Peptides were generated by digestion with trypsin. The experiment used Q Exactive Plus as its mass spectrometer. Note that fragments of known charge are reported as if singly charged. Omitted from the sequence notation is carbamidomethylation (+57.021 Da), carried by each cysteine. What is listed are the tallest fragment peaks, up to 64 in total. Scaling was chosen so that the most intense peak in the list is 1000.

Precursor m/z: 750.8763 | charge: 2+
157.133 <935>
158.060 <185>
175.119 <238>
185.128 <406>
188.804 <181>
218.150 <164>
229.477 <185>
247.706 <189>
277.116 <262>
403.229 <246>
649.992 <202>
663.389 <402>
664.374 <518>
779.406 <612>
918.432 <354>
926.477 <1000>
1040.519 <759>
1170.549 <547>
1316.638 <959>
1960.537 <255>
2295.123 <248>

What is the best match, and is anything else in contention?
AIFENFDYNVLR
Certainty: very strong, 99%

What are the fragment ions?
157.133: a2
175.119: y1
185.128: b2
277.116: internal-FE
664.374: y5
779.406: y6
926.477: y7
1040.519: y8
1316.638: y10

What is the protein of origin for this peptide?
Ribosomal large subunit pseudouridine synthase B (SAMN05444388_101561, A0A1M5GUI8), residues 258 to 269.

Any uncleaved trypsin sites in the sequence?
There are none.

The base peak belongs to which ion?
For m/z 926.477, the assignment is y7: the last 7 residues (FDYNVLR), charge 1+.

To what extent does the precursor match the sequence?
Computed m/z 750.8777, giving -1.9 ppm error.